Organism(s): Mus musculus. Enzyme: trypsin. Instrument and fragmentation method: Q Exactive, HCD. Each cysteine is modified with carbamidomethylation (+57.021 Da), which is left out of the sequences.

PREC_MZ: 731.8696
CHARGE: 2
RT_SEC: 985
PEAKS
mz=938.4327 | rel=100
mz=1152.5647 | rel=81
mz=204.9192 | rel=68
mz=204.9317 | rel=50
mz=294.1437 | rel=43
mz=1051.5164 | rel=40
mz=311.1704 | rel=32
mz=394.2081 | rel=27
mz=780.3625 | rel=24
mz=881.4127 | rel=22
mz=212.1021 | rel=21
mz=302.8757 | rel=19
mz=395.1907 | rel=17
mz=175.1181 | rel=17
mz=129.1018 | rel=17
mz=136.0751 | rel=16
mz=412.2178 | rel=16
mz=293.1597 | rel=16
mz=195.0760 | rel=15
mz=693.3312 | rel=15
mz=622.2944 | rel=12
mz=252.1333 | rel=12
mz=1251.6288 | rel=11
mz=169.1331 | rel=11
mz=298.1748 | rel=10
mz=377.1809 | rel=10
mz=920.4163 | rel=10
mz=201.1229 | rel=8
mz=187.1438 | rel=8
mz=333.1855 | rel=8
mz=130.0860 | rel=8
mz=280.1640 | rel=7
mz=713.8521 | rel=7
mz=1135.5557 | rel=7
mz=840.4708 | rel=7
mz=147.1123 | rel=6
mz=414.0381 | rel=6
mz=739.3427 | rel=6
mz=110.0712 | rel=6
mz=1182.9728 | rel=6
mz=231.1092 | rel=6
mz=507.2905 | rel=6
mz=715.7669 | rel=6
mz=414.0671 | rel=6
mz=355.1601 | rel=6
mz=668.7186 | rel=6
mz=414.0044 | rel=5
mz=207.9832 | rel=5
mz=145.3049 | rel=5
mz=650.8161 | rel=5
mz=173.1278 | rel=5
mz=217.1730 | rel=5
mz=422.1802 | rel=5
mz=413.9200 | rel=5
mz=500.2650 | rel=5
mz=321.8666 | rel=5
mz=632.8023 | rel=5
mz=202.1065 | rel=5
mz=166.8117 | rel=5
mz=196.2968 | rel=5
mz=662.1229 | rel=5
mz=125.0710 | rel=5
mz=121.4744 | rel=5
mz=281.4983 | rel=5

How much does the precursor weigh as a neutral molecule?
A neutral mass of 1461.725 Da follows from (m/z − 1.00728) × 2.

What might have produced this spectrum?
NPVTLGTSASISCR (99%)

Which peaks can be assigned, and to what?
y1 at 175.1181, y3 at 422.1802, y5 at 622.2944, y6 at 693.3312, y7 at 780.3625, y8 at 881.4127, y9 at 938.4327, y10 at 1051.5164, y11 at 1152.5647, y12 at 1251.6288, b2 at 212.1021, b3 at 311.1704, b4 at 412.2178, y9-H2O at 920.4163, b2-NH3 at 195.0760, b3-H2O at 293.1597, b3-NH3 at 294.1437, b4-H2O at 394.2081, b4-NH3 at 395.1907, b5-H2O at 507.2905, int VT-CO at 173.1278, int VT at 201.1229, int PVT-H2O at 280.1640, int PVT at 298.1748

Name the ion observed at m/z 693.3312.
The peak at m/z 693.3312 is assigned to y6, which represents the last 6 residues (ASISCR), charge 1+.

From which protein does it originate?
Ig kappa chain V-II region 17S29.1 (P03976), residues 11 to 24; it is shared, with other genes numbering 1.

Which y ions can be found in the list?
y1, y3, y5, y6, y7, y8, y9, y10, y11 and y12.